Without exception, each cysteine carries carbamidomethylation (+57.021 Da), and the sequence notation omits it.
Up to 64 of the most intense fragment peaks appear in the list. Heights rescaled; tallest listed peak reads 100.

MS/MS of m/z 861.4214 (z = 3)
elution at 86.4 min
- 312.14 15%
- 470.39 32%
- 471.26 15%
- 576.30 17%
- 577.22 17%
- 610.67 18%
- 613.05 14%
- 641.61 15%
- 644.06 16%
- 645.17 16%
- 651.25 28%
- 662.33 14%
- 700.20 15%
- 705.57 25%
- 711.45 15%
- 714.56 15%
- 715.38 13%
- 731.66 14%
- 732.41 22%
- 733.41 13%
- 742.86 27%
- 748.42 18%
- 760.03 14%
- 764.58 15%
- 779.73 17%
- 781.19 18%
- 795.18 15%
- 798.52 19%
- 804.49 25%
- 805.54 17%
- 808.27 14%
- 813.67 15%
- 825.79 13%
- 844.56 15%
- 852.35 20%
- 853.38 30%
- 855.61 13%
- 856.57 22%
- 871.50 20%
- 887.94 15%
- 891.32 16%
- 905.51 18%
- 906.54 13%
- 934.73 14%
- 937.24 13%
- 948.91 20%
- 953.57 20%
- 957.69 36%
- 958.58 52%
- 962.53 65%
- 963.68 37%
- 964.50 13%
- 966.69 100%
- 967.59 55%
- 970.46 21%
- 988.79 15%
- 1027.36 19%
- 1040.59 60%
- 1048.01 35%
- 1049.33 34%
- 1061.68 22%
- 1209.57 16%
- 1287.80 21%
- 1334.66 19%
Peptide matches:
1. SLESAYPEGSQVGSEVGTVEGSTALK (confidence 0.99)
Elemental formula: C109H176N28O44
Theoretical neutral mass: 2581.2395 Da
Precursor error: +1.1 ppm
Backbone bonds with an ion: 11 of 25
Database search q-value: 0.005
Protein: Transcription termination factor 1 (TTF1, Q15361)
Location: 352-377
Organism: Homo sapiens
Residues whose order the peaks leave open: S1-A5, G9-V12, G13-E15, G21-K26
Ion assignments:
312.14,b3-H2O
470.39,b5-H2O
576.30,y6
651.25,b6
705.57,y7
748.42,b7
804.49,y8
805.54,y8 iso1
853.38,y18^2
855.61,prec-H2O^3
905.51,y9
906.54,y9 iso1
957.69,y20-H2O^2
962.53,y10
963.68,y10 iso1
966.69,y20^2
1048.01,y21^2
1061.68,y11
1334.66,y14

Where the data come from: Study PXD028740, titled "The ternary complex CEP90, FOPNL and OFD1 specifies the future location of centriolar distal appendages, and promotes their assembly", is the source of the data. Taxonomy: Homo sapiens. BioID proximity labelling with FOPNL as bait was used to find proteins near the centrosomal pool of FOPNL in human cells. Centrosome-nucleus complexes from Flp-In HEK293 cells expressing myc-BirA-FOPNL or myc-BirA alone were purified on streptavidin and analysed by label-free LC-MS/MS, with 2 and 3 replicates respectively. Recorded for this sample: strain: HEK293 Flp-In T-REx; material: centrosome-nucleus complexes; extract: streptavidin pull-down (BioID). Proteins were cut into peptides with trypsin. Fragmentation: CID; instrument: Orbitrap Fusion. MS2 resolution: low (0.5 m/z tolerance).